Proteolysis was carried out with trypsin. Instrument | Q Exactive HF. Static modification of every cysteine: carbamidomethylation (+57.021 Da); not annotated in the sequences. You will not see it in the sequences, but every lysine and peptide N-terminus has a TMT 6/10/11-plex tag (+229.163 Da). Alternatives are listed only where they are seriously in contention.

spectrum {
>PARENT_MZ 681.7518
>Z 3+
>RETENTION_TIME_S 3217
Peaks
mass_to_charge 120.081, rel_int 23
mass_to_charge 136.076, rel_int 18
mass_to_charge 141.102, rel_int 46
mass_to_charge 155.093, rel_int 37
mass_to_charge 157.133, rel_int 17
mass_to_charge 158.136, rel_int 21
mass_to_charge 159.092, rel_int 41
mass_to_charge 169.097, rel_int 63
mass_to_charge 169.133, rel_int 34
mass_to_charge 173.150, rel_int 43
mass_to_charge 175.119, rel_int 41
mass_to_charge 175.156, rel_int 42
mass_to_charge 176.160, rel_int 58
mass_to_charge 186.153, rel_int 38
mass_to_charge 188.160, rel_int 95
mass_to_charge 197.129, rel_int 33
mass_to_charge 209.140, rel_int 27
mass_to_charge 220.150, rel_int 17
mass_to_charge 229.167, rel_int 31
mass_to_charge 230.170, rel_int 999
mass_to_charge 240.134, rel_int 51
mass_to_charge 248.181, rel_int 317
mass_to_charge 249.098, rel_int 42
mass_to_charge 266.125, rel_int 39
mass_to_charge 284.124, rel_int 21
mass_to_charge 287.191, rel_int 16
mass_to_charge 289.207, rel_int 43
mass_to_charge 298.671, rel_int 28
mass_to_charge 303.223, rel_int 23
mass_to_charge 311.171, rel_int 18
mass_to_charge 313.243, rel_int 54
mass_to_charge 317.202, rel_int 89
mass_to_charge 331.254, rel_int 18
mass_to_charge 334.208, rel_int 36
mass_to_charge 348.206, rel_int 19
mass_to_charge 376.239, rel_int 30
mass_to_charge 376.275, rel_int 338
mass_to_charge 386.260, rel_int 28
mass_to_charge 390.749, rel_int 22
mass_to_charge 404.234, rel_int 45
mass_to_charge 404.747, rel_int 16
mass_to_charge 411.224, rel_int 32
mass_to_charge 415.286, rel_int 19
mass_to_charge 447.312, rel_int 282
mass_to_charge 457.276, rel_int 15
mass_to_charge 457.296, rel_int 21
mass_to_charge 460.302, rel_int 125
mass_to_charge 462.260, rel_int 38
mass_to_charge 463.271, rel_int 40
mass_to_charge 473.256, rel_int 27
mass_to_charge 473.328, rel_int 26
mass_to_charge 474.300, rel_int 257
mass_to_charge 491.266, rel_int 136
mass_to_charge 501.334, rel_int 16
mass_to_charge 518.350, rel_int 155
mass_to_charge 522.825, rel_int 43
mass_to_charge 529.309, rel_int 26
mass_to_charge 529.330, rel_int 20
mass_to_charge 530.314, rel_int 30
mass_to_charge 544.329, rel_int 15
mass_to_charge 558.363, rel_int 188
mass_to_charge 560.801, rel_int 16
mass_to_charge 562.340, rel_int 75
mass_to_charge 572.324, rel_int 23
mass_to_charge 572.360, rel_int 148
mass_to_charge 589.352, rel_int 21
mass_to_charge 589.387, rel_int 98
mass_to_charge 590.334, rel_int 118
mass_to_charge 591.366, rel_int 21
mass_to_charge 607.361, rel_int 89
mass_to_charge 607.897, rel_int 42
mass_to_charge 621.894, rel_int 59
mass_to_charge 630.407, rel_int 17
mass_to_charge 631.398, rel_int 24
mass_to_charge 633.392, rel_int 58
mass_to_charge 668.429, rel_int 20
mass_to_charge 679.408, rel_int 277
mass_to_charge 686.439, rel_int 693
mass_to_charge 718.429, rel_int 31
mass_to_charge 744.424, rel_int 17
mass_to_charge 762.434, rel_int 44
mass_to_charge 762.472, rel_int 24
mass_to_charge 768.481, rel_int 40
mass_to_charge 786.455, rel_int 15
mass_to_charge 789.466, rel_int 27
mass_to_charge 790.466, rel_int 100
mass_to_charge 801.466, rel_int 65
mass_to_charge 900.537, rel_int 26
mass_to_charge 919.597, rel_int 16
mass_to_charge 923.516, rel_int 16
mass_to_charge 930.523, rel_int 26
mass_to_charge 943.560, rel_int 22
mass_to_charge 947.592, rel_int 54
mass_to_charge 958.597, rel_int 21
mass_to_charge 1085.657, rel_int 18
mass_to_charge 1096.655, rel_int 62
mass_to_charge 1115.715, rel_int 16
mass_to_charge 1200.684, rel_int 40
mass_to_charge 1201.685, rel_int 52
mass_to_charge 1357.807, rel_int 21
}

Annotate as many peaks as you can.
230.170 (intact tag) | 686.439 (y5) | 376.275 (y1) | 447.312 (y2) | 679.408 (b9 2+) | 474.300 (b5 2+) | 518.350 (y3) | 572.360 (b7 2+) | 491.266 (b3) | 590.334 (b4) | 589.387 (y4) | 317.202 (b1) | 562.340 (a4) | 801.466 (y6) | 169.097 (internal PA) | 1096.655 (y9) | 621.894 (b8 2+) | 947.592 (b5) | 240.134 (internal PAA) | 141.102 (internal PA-CO) | 404.234 (b2) | 289.207 (a1) | 522.825 (b6 2+) | 768.481 (y11-NH3 2+) | 463.271 (a3) | 169.133 (internal PV-CO) | 197.129 (internal PV) | 411.224 (internal PVVD) | 376.239 (a2) | 473.256 (b3-H2O) | 900.537 (y7) | 631.398 (internal SSVK) | 572.324 (b4-H2O) | 1357.807 (b9) | 284.124 (internal DPA) | 311.171 (internal PAAA) | 919.597 (a5)

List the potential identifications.
#1 SSSVKPVVDPAAAK | 0.99

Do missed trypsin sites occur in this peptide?
It has none.

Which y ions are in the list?
y1, y2, y3, y4, y5, y6, y7 and y9.